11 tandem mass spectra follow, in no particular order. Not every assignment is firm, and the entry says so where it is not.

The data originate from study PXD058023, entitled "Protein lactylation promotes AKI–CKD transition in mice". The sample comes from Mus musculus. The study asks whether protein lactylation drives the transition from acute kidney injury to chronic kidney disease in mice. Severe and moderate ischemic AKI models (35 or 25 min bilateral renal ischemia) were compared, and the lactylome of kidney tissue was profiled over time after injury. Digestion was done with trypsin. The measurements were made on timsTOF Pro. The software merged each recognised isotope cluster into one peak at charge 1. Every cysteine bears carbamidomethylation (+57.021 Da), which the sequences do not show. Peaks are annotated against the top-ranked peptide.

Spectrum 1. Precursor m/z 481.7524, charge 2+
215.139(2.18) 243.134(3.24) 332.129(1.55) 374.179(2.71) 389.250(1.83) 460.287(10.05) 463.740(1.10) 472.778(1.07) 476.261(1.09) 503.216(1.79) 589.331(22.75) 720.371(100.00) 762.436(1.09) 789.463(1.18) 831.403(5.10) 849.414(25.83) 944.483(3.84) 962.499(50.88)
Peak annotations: 389.250 [y2], 460.287 [y3], 589.331 [y4], 720.371 [y5], 849.414 [y6], 243.134 [b2], 374.179 [b3], 503.216 [b4], 831.403 [y6-H2O], 215.139 [a2], 962.499 [prec], 332.129 [MEA internal]
Assignment: LEMEAK(hib)R
Assignment confidence: very likely
Close rivals: nothing close
Modified residues: hydroxyisobutyrylation on K6; Elemental formula: C40H71N11O14S; Theoretical neutral mass: 961.4903 Da; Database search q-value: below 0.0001

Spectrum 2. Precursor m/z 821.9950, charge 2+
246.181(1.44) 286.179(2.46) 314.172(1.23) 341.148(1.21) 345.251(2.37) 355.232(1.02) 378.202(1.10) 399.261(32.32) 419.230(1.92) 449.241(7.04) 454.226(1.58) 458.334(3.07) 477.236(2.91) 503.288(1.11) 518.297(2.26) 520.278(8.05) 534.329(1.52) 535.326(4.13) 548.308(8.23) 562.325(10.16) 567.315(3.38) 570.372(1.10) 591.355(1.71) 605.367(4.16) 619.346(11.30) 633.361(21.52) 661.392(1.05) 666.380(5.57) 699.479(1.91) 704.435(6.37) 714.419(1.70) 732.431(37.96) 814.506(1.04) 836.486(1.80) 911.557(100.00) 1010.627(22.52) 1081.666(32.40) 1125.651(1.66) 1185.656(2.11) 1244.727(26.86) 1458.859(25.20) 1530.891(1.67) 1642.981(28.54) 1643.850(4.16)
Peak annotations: 246.181 [y2], 345.251 [y3], 458.334 [y4], 699.479 [y6], 814.506 [y7], 911.557 [y8], 1010.627 [y9], 1081.666 [y10], 1244.727 [y11], 1458.859 [y12], 399.261 [b3], 562.325 [b4], 633.361 [b5], 732.431 [b6], 1185.656 [b10], 714.419 [b6-H2O], 534.329 [a4], 605.367 [a5], 704.435 [a6], 1642.981 [prec], 286.179 [AK(hib) internal], 341.148 [PDQ internal], 355.232 [QIL internal], 378.202 [K(hib)Y internal], 449.241 [AK(hib)Y internal], 520.278 [AK(hib)YA internal], 548.308 [K(hib)YAV internal], 567.315 [PDQIL internal], 666.380 [PDQILV internal]
Assignment: IAK(hib)YAVPDQILVVK
Assignment confidence: very likely
Close rivals: nothing close
Modified residues: hydroxyisobutyrylation on K3; Elemental formula: C78H131N17O21; Theoretical neutral mass: 1641.9705 Da; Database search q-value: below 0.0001

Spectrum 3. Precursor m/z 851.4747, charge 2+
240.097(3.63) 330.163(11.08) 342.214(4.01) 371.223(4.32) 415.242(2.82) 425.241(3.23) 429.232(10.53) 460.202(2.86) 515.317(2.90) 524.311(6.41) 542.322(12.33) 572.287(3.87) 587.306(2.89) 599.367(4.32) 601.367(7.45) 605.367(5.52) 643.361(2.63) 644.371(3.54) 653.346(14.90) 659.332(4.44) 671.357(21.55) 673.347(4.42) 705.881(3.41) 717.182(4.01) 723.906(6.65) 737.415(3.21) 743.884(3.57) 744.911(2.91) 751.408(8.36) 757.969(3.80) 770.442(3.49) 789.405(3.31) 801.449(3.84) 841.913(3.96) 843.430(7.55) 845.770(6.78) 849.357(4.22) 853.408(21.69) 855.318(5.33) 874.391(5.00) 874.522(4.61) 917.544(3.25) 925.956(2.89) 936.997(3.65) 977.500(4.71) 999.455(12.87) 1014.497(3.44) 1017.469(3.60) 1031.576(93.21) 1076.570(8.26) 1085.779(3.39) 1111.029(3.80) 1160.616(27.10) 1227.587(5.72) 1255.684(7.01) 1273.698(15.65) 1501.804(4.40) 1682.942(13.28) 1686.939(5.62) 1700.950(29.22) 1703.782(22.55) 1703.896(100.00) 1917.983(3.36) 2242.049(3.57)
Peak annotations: 605.367 [y4], 1031.576 [y8], 1160.616 [y9], 1273.698 [y10], 1501.804 [y12], 751.408 [y12++], 330.163 [b3], 429.232 [b4], 671.357 [b6], 1255.684 [y10-H2O], 653.346 [b6-H2O], 643.361 [a6]
Assignment: TVEVLEPEVTK(hib)LMK
Assignment confidence: long shot
Close rivals: TVEVLEPEVTKLMK(hib) [long shot]

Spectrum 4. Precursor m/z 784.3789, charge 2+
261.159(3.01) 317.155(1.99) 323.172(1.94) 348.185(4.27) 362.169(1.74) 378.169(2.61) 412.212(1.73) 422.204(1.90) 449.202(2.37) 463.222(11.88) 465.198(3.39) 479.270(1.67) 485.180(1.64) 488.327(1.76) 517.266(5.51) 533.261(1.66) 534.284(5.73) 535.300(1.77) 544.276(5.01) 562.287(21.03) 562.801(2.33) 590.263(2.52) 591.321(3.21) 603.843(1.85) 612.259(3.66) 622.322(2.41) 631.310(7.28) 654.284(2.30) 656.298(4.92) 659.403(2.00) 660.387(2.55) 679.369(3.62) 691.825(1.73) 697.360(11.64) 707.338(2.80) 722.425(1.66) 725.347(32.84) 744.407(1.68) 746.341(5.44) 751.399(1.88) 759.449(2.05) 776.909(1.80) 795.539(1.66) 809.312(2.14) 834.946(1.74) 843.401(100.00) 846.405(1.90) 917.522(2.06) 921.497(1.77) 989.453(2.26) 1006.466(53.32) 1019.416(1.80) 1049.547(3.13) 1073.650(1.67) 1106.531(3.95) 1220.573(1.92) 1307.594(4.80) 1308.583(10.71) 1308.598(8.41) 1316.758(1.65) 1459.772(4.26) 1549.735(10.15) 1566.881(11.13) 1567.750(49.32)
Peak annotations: 631.310 [y5], 746.341 [y6], 843.401 [y7], 422.204 [y7++], 1006.466 [y8], 1220.573 [y10], 1307.594 [y11], 261.159 [b2], 348.185 [b3], 463.222 [b4], 562.287 [b5], 725.347 [b6], 989.453 [y8-NH3], 544.276 [b5-H2O], 707.338 [b6-H2O], 697.360 [a6], 1567.750 [prec], 378.169 [DVY internal], 465.198 [SDVY internal]
Assignment: FLSDVYPDGFK(hib)GH
Assignment confidence: very likely
Close rivals: nothing close
Modified residues: hydroxyisobutyrylation on K11; Elemental formula: C74H102N16O22; Theoretical neutral mass: 1566.7355 Da; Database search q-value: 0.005

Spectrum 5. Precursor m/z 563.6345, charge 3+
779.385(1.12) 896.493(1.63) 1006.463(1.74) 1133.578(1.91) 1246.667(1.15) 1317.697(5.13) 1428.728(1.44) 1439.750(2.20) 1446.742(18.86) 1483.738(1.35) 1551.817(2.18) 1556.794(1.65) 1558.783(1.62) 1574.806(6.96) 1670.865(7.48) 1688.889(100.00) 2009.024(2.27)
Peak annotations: 896.493 [y7], 1551.817 [y12], 1688.889 [prec]
Assignment: HLWENLGEK(hib)IAHR
Assignment confidence: long shot
Close rivals: nothing close

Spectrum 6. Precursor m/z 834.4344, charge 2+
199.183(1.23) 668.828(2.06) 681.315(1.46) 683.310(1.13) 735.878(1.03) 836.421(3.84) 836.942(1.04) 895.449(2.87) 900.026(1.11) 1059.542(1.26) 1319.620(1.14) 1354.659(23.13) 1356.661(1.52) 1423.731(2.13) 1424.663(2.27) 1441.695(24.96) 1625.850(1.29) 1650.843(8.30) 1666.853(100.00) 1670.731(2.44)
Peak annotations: 681.315 [y5], 895.449 [y6], 1354.659 [y10], 1441.695 [y11], 668.828 [y10-H2O++], 1424.663 [y11-NH3], 199.183 [a2]
Assignment: ILSPFSQK(hib)FQACR
Assignment confidence: toss-up
Close rivals: nothing close

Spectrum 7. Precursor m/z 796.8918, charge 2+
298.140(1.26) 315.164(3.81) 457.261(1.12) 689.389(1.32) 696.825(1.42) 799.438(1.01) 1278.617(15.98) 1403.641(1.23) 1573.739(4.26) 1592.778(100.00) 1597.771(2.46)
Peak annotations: 1278.617 [y11], 696.825 [y12++], 315.164 [b2], 298.140 [b2-NH3], 1592.778 [prec]
Assignment: K(lac)NPDSQYGELIEK
Assignment confidence: toss-up
Close rivals: nothing close

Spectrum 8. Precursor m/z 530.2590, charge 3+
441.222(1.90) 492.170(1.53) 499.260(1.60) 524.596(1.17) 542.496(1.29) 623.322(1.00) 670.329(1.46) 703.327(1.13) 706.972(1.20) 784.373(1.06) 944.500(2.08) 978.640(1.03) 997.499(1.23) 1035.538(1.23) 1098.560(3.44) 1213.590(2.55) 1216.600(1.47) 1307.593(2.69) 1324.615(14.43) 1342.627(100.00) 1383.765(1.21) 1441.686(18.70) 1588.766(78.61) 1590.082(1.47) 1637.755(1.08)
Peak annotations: 441.222 [y3], 997.499 [y7], 499.260 [y7++], 1098.560 [y8], 1213.590 [y9], 1342.627 [y10], 1441.686 [y11], 1324.615 [y10-H2O], 1588.766 [prec]
Assignment: FVEDTK(hib)NEVHER
Assignment confidence: very likely
Close rivals: nothing close
Modified residues: hydroxyisobutyrylation on K6; Elemental formula: C68H105N19O25; Theoretical neutral mass: 1587.7529 Da; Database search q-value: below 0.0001

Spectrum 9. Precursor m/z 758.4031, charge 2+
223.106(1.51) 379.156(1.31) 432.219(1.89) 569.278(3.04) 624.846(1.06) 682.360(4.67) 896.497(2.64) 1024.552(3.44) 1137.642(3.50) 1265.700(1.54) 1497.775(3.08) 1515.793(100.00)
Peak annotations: 432.219 [y3], 569.278 [y4], 682.360 [y5], 896.497 [y6], 1024.552 [y7], 1137.642 [y8], 1265.700 [y9], 379.156 [b3], 624.846 [y9-NH3++], 223.106 [a2], 1515.793 [prec]
Assignment: SYQLQK(hib)LHEQR
Assignment confidence: very likely
Close rivals: nothing close
Modified residues: hydroxyisobutyrylation on K6; Elemental formula: C66H106N20O21; Theoretical neutral mass: 1514.7841 Da; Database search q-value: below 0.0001

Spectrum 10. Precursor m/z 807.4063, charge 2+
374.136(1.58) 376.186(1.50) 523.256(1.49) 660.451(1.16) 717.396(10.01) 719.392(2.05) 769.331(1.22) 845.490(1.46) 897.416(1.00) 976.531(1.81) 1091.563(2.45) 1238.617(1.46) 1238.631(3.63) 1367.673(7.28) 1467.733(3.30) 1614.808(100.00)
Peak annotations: 717.396 [y5], 845.490 [y6], 976.531 [y7], 1091.563 [y8], 1238.631 [y9], 1367.673 [y10], 376.186 [b3], 523.256 [b4], 769.331 [b6], 897.416 [b7]
Assignment: FVEFDMKPVCK(hib)K
Assignment confidence: very likely
Close rivals: nothing close
Modified residues: hydroxyisobutyrylation on K11; Elemental formula: C74H116N16O20S2; Theoretical neutral mass: 1612.7993 Da; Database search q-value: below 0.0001

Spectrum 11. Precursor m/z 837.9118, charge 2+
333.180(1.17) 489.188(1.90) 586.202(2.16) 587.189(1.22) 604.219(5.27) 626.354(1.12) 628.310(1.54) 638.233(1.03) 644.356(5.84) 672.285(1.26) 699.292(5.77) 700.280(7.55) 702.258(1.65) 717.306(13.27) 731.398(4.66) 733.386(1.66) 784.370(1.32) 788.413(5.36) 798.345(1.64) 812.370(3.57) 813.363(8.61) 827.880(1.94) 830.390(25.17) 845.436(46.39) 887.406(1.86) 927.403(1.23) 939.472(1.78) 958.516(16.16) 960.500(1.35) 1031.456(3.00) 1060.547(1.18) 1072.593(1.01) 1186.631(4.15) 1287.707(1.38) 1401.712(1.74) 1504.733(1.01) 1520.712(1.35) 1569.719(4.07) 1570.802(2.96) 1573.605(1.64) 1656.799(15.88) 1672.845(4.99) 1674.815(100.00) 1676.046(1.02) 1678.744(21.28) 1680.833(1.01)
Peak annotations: 333.180 [y3], 644.356 [y5], 731.398 [y6], 788.413 [y7], 845.436 [y8], 958.516 [y9], 1186.631 [y11], 1401.712 [y13], 489.188 [b5], 604.219 [b6], 717.306 [b7], 830.390 [b8], 887.406 [b9], 1031.456 [b11], 626.354 [y5-H2O], 586.202 [b6-H2O], 587.189 [b6-NH3], 699.292 [b7-H2O], 700.280 [b7-NH3], 812.370 [b8-H2O], 813.363 [b8-NH3], 927.403 [b10-NH3], 1674.815 [prec]
Assignment: SDANTDLIGGSPK(hib)GEK
Assignment confidence: very likely
Close rivals: nothing close
Modified residues: hydroxyisobutyrylation on K13; Elemental formula: C69H115N19O29; Theoretical neutral mass: 1673.8108 Da; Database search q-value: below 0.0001